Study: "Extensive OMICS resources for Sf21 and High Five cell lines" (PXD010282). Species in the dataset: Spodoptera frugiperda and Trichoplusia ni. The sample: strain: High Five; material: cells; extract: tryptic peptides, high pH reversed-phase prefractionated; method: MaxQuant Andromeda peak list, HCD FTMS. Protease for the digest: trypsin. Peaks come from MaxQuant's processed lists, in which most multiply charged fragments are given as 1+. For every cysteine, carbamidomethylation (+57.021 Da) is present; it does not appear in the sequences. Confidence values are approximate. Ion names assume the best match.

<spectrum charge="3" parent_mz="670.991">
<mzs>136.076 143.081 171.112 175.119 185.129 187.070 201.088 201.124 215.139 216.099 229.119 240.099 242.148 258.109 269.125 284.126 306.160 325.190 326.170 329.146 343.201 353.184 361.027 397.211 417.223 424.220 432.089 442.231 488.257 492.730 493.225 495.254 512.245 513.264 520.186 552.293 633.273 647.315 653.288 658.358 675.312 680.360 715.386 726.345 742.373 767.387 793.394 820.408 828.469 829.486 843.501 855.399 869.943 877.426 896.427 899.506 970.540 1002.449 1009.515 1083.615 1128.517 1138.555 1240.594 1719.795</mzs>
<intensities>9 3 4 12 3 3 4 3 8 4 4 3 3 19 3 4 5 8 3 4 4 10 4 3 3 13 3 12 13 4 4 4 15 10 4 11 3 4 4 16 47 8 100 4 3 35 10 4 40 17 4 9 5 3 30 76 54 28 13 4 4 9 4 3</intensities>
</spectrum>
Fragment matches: 175.119 is y(1) +R; 306.160 is y(2) +M; 552.293 is y(4) +FV; 680.360 is y(5) +Q; 767.387 is y(6) +S; 896.427 is y(7) +E; 1009.515 is y(8) +L; 1138.555 is y(9) +E; 512.245 is b(4); 675.312 is b(5) +Y; 1002.449 is b(8) +PTE; 269.125 is b(2)-NH3; 855.399 is b(7)-H2O; 492.730 is b(8)-H2O++; 493.225 is b(8)-NH3++; 647.315 is a(5); 136.076 is immonium Y
Suggested sequence: REPEYPTELESQFVMR (99%)
Modified residues: none
Chemical formula: C88H135N23O29S
Calculated mass: 2009.9517 Da
Share of listed intensity explained: 32%
Cleavages seen: 10 of 15
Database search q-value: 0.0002
Precursor neutral mass: 2009.951 Da
Residues the ladder does not order: R1-E4, P6-T7, F13-V14